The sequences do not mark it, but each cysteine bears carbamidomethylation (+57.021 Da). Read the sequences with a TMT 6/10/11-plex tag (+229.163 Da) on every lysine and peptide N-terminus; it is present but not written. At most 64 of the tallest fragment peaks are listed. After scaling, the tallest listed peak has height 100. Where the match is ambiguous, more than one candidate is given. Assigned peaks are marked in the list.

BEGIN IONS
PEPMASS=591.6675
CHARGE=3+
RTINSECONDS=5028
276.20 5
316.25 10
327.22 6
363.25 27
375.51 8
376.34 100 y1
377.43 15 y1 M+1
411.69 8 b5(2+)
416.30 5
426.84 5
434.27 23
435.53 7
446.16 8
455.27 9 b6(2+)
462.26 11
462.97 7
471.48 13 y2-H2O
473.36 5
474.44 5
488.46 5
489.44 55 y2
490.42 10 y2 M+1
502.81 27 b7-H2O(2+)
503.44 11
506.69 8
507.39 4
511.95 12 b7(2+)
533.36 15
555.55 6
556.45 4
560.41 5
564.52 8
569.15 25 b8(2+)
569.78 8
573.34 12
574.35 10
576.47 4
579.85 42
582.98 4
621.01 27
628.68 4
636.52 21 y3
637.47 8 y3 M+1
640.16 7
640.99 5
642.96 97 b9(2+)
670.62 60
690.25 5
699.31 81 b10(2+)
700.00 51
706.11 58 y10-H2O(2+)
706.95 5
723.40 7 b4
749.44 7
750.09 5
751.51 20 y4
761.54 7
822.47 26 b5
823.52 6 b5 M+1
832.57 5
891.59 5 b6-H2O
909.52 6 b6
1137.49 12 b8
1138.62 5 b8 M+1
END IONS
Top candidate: DSQYVSLDFLK 99%
Elemental formula: C76[13C]8H131N15[15N]2O24; Share of listed intensity explained: 57%; Bond coverage: 7 of 10; Order not shown by the fragments: D1-Y4

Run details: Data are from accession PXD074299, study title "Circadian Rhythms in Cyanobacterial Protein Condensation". Sample species: Synechococcus elongatus PCC 7942 = FACHB-805. The study asks how the circadian clock controls glycogen metabolism in the cyanobacterium Synechococcus elongatus PCC 7942, focusing on rhythmic condensation of glycogen synthase GlgA. Cells collected at dawn and dusk were separated into insoluble pellet and soluble supernatant fractions, and their proteomes were compared by TMT-labelled quantitative proteomics. Recorded for this sample: strain: PCC 7942; time: dawn; extract: soluble supernatant fraction. Proteolysis was carried out with trypsin. Instrument and fragmentation method: Orbitrap Fusion Lumos, CID. Fragment masses are of low resolution, good to about 0.5 m/z.